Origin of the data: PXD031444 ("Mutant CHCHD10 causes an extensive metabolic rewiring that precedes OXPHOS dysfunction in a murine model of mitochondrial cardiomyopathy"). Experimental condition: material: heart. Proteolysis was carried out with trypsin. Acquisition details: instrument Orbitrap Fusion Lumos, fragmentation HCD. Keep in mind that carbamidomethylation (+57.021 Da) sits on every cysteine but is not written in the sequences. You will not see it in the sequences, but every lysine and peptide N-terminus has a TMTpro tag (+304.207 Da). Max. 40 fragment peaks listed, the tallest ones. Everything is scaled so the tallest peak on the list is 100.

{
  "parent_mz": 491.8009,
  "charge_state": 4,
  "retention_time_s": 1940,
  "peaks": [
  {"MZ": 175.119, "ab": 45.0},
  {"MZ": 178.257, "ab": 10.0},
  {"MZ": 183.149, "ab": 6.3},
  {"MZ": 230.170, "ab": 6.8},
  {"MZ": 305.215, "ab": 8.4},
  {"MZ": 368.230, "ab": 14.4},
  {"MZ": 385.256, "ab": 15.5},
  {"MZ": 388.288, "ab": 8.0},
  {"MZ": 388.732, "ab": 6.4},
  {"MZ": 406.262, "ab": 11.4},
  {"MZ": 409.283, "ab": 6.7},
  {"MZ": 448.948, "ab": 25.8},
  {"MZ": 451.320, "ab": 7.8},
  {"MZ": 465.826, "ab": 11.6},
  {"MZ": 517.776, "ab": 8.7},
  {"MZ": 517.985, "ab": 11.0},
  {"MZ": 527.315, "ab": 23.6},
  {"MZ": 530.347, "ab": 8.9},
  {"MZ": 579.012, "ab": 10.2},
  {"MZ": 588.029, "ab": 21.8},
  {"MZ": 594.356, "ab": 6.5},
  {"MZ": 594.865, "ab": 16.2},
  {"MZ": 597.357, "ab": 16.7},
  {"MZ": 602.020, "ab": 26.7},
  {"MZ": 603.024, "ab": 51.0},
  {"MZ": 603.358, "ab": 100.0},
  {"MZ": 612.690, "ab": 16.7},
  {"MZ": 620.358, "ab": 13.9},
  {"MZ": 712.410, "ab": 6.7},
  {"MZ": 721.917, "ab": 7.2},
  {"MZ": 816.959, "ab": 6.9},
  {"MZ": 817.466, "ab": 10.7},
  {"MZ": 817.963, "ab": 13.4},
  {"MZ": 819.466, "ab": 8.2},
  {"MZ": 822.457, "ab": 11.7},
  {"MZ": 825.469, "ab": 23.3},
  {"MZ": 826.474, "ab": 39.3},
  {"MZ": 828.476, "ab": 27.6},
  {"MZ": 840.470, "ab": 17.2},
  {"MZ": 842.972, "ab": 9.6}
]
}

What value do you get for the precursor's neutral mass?
With 1.00728 as the proton mass, (m/z − 1.00728) × 4 = 1963.174 Da.

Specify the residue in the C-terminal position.
R (arginine).

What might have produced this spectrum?
- TVDREELKPIR (very strong)

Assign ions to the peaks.
175.119: y1, 448.948: y8^3+, 527.315: b8^3+, 597.357: b10^3+, 594.865: y7^2+, 385.256: y3, 368.230: y3-NH3, 620.358: b3, 465.826: y5^2+, 406.262: b1, 530.347: y6^2+, 517.776: b6^2+, 305.215: whole tag, 721.917: y9-NH3^2+, 409.283: y4^2+, 388.732: b4^2+

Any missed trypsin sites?
The sequence shows 1: after R4.

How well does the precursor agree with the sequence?
Theory gives m/z 491.8001; the error is then +1.7 ppm.

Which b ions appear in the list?
b1, b3, b4, b6, b8 and b10.

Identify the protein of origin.
Carnitine O-palmitoyltransferase 1, liver isoform (Cpt1a, P97742), residues 285 to 295.